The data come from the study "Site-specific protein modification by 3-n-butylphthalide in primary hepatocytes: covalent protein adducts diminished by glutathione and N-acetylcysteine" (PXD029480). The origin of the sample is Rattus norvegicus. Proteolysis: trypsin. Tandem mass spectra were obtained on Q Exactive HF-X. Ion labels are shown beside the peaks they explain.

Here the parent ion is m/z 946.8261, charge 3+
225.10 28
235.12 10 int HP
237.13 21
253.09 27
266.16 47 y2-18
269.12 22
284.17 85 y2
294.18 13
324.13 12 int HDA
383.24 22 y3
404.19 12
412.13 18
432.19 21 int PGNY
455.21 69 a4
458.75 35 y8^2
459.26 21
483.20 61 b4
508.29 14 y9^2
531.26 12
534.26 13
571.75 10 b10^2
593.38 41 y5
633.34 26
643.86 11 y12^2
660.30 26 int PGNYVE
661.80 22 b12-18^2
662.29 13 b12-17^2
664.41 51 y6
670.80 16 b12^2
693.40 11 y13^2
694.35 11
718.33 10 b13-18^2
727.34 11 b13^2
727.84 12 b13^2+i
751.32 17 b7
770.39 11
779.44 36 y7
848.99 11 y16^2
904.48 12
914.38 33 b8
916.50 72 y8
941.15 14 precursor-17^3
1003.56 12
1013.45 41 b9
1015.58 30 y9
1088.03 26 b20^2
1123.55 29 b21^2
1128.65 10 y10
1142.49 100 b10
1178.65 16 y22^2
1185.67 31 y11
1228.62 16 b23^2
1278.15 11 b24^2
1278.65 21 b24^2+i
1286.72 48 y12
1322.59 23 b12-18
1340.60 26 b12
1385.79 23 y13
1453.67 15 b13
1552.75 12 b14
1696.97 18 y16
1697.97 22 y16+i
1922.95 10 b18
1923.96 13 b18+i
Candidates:
* VMDHPGNYVEPTIVTGLVHDAPIVHK - confident, 99%
Modified residues: none; Chemical formula: C128H200N34O37S; Precursor mass error: +1.1 ppm; Intensity explained: 84%; Backbone bonds with an ion: 17 of 25; Source protein: Alpha-aminoadipic semialdehyde dehydrogenase (Aldh7a1, Q64057); Taxon: Rattus norvegicus; Stretches of unproven order: V1-H4, P5-N7, P11-T12, P22-I23, H25-K26